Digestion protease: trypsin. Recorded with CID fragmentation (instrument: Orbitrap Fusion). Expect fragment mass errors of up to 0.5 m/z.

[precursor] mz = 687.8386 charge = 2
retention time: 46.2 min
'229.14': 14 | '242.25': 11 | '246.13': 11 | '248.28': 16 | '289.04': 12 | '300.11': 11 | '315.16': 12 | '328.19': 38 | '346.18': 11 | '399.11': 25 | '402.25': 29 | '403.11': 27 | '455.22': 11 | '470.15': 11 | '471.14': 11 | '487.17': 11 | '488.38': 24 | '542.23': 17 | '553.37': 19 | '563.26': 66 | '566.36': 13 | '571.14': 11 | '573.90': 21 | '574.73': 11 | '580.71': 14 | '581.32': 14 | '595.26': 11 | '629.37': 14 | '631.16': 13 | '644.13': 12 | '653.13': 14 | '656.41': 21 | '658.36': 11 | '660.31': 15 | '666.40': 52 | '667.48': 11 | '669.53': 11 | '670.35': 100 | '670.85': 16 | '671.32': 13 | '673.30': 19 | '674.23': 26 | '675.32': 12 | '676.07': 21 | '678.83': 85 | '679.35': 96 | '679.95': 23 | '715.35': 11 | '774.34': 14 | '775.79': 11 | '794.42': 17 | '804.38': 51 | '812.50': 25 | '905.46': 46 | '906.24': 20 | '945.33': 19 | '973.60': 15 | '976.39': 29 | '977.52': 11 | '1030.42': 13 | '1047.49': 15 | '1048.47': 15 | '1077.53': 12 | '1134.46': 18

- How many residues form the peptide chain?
  Length: 13 residues.

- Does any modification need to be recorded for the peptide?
  Yes, modified as follows: carbamidomethylation on C9.

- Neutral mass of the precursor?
  The m/z less the proton mass (1.00728), all multiplied by 2, is 1373.663 Da.

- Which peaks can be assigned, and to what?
  229.14 = b2+, 289.04 = y2+, 300.11 = a3+, 328.19 = b3+, 346.18 = y3+, 399.11 = b4+, 470.15 = b5+, 553.37 = b6-H2O+, 563.26 = y5+, 573.90 = y11++, 656.41 = a7+, 666.40 = b7-H2O+, 667.48 = b7-H2O+ iso1, 674.23 = y6-NH3+, 675.32 = y6-NH3+ iso1, 678.83 = parent-H2O++, 794.42 = b8-H2O+, 804.38 = y7+, 812.50 = b8+, 905.46 = y8+, 976.39 = y9+, 977.52 = y9+ iso1, 1047.49 = y10+

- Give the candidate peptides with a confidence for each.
  VEVAATLQC(+57.02)GGNR, very high, 99%